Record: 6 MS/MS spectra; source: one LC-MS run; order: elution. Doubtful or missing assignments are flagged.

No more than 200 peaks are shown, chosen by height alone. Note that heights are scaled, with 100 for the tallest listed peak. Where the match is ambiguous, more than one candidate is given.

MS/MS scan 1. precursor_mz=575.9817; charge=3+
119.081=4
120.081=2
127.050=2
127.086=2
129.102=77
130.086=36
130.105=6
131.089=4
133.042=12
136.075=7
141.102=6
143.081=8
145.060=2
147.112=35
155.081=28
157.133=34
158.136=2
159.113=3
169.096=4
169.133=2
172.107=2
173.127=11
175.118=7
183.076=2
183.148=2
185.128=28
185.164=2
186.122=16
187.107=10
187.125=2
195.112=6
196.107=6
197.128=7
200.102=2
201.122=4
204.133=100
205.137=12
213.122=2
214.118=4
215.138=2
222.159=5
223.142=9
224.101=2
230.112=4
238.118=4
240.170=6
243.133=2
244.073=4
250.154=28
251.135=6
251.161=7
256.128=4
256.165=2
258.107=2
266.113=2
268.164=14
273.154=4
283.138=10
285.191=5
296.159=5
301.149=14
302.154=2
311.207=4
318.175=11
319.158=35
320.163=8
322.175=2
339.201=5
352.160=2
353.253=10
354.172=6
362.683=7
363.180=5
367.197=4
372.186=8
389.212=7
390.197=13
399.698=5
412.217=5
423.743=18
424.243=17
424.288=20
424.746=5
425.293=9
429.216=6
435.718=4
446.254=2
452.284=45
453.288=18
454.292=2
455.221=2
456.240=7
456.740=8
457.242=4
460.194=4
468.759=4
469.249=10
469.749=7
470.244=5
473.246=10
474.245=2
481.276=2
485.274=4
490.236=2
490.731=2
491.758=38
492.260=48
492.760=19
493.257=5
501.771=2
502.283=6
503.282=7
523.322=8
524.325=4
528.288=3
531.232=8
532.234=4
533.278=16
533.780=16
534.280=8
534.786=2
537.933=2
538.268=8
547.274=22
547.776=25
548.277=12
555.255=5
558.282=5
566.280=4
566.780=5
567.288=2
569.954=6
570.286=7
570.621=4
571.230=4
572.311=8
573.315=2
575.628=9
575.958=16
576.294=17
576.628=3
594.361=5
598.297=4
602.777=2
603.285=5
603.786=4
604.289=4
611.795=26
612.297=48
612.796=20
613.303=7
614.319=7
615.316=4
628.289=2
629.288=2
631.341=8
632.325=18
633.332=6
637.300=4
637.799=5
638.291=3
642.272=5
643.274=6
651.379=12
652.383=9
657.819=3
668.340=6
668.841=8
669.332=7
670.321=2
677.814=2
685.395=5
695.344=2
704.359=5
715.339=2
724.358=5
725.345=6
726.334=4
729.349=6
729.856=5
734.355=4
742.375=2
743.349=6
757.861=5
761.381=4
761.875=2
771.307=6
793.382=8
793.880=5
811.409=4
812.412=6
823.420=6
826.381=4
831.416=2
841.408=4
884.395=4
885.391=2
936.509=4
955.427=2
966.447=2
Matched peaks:
204.133,y2
129.102,y1-H2O
491.758,b9^2
130.086,y1-NH3
147.112,y1
186.122,y2-H2O
205.137,y2+i
187.107,y2-NH3
668.841,b12-NH3^2+i
631.341,y6
503.282,y5
614.319,y6-NH3
668.340,b12-NH3^2
130.105,y1-H2O+i
558.282,b5
131.089,y1-NH3+i
485.274,y5-H2O
159.113,y3^2
187.125,y2-H2O+i
243.133,b2
215.138,a2
Candidate: ELVESAPKQIQEGLGK - 40% / other - 60%

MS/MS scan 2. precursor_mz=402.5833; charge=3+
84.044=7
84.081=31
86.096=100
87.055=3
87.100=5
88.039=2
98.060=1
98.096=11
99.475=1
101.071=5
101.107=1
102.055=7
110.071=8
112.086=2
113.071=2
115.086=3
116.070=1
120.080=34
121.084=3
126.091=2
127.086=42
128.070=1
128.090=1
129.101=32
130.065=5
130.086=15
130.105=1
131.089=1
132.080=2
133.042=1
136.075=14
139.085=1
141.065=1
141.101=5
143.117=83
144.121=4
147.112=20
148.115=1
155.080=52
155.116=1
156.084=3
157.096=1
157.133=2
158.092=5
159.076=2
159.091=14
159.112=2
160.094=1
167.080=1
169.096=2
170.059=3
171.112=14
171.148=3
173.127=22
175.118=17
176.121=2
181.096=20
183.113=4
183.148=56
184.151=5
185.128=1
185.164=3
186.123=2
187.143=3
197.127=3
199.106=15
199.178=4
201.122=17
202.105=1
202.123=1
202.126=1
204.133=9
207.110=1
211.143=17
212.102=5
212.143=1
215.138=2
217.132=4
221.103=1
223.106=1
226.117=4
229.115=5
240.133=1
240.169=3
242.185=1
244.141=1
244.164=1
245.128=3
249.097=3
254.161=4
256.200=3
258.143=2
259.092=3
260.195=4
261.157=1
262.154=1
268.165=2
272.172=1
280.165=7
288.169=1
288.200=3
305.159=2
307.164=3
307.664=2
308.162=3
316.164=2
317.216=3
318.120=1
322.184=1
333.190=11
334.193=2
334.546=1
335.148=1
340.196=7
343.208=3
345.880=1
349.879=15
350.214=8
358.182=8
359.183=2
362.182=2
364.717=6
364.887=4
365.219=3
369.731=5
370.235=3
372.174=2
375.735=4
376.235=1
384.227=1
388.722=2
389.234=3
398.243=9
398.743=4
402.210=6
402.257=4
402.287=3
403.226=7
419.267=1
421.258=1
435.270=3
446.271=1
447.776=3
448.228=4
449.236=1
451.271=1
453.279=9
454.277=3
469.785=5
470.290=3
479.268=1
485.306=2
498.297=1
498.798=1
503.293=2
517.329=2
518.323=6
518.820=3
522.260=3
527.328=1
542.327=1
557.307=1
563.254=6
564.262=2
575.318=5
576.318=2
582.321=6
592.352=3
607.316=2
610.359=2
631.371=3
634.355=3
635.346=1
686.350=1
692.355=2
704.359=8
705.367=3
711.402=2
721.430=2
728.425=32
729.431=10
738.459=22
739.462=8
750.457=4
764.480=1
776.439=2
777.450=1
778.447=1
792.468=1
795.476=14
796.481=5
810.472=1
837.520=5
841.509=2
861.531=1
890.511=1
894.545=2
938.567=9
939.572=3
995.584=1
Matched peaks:
86.096,imm. L/I
175.118,y1
87.100,imm. L/I+i
158.092,y1-NH3
369.731,y6^2
254.161,y2-H2O
197.127,b2-H2O
447.776,y7^2
187.143,a2
370.235,y6^2+i
215.138,b2
894.545,y7
176.121,y1+i
112.086,imm. R-NH3
272.172,y2
Candidate: TIPRPRGRPR - 55% / other - 45%

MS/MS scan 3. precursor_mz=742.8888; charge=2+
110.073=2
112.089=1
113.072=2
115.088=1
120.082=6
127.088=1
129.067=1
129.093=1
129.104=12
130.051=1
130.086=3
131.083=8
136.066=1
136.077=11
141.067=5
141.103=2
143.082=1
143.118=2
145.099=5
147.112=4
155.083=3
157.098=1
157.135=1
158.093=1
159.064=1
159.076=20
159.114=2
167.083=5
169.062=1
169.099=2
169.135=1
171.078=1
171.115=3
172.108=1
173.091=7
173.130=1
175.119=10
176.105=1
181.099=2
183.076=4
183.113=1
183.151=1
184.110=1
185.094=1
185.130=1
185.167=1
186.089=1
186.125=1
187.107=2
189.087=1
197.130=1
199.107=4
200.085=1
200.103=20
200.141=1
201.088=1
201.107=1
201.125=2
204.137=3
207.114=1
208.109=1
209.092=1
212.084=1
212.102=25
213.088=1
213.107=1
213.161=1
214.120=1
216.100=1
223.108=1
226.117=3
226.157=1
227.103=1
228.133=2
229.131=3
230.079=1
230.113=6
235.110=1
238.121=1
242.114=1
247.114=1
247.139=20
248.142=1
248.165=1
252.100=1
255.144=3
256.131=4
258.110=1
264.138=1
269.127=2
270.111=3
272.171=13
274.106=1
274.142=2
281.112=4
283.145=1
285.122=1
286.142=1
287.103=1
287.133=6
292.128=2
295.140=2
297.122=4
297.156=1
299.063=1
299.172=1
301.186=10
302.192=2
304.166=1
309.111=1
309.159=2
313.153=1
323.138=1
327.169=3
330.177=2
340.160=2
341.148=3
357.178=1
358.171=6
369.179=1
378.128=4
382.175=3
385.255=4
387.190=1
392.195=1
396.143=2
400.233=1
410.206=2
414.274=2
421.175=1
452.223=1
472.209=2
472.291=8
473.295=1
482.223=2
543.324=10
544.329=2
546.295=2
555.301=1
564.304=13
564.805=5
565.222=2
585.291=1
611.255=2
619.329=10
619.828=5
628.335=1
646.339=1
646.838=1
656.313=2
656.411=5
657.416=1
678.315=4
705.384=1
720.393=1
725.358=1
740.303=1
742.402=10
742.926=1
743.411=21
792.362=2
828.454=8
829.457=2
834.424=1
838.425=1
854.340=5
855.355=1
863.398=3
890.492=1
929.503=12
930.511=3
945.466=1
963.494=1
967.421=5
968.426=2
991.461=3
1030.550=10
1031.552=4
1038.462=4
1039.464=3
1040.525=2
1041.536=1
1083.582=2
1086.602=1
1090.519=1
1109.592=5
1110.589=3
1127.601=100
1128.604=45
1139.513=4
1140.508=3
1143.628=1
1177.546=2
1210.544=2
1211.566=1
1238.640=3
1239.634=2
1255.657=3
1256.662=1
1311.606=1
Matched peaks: no ion series assigned
Candidate: no peptide assigned

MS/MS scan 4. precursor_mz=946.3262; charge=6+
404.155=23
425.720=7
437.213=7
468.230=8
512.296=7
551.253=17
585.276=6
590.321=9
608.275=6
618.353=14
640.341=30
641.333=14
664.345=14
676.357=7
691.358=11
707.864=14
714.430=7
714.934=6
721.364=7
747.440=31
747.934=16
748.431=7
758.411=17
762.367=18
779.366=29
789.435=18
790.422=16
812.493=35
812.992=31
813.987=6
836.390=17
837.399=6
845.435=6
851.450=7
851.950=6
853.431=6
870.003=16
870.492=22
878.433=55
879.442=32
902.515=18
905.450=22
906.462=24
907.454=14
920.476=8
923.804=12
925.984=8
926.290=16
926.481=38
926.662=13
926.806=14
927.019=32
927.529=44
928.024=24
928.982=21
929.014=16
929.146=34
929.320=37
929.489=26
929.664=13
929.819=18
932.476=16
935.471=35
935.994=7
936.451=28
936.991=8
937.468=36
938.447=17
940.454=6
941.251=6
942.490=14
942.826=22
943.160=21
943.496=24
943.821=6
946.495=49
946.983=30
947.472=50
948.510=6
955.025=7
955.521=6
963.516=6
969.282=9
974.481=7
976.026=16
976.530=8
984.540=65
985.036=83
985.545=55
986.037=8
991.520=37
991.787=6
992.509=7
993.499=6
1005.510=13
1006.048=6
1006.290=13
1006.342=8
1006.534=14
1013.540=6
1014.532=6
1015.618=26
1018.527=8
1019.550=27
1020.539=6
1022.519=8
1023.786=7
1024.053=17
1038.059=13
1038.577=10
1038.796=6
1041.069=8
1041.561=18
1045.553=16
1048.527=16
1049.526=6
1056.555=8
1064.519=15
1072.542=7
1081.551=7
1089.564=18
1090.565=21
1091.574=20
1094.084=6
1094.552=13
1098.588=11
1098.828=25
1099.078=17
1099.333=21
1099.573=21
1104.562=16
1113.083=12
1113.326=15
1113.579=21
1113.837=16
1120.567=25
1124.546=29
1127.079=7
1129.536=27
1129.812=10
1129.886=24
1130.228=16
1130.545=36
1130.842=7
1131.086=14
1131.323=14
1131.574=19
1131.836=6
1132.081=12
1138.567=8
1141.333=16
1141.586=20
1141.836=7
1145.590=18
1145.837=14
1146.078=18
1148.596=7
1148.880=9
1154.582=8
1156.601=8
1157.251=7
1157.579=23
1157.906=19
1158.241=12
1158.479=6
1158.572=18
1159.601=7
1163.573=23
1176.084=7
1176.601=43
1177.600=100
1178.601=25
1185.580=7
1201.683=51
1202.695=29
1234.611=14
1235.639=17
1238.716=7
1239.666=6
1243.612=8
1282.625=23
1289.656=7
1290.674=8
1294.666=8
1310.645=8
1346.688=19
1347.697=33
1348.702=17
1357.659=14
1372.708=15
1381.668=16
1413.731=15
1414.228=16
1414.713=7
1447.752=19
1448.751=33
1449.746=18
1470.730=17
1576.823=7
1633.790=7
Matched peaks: no ion series assigned
Candidate: unassigned

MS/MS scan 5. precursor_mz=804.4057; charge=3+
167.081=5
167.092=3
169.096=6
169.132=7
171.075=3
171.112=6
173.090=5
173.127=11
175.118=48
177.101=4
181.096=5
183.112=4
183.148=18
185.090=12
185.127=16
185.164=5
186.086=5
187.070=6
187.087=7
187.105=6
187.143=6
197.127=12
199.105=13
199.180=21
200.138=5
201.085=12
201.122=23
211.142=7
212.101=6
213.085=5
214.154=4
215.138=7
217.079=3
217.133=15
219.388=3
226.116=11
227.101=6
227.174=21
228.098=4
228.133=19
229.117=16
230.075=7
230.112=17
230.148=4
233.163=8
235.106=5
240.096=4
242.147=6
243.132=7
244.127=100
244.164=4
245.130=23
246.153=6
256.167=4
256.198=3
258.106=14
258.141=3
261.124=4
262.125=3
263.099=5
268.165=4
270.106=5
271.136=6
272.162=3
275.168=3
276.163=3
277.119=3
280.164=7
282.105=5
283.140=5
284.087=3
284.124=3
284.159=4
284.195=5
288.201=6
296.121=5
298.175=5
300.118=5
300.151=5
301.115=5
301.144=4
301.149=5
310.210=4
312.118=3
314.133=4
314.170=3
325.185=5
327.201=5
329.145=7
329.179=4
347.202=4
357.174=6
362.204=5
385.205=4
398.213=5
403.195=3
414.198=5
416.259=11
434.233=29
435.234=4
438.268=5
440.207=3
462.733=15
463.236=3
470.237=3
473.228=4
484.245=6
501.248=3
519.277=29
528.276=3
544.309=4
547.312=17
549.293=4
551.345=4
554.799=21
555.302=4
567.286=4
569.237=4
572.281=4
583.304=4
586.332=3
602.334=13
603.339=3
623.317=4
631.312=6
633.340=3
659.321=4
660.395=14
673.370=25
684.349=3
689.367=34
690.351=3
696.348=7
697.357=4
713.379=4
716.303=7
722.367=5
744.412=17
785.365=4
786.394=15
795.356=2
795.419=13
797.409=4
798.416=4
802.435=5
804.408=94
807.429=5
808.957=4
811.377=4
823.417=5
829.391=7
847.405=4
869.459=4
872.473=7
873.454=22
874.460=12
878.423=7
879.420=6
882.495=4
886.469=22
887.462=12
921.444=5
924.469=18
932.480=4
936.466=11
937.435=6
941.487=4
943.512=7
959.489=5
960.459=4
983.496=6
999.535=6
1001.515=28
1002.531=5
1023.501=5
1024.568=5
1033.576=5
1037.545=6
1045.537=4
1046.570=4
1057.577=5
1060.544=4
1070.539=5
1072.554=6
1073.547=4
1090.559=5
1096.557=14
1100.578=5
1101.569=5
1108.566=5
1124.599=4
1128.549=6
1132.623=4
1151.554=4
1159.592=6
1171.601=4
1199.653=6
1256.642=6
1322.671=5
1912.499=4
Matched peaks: no ion series assigned
Candidate: not identified

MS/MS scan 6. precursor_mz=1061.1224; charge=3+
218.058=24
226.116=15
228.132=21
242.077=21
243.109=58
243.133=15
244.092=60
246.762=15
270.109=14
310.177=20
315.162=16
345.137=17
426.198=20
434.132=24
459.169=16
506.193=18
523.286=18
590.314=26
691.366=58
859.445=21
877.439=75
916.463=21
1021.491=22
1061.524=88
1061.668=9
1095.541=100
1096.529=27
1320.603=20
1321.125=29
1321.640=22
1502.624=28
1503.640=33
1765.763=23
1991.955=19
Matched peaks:
310.177,y2
270.109,b3-H2O
Candidate: ADTTMRLAYDPDDRQDC[Carbamidomethyl]NETIQM[Oxidation]DYK - 40% / ADTTM[Oxidation]RLAYDPDDRQDC[Carbamidomethyl]NETIQMDYK - 20% / other - 40%
The fragments leave the site open.

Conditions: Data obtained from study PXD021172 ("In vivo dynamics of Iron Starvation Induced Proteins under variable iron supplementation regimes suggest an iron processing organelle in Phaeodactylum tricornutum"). Species: Phaeodactylum tricornutum. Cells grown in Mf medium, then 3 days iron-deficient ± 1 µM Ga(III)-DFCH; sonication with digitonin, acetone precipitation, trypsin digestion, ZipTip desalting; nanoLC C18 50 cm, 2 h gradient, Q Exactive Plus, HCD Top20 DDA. Sample conditions: material: cells. The digesting enzyme was trypsin. Spectrometer: Q Exactive Plus.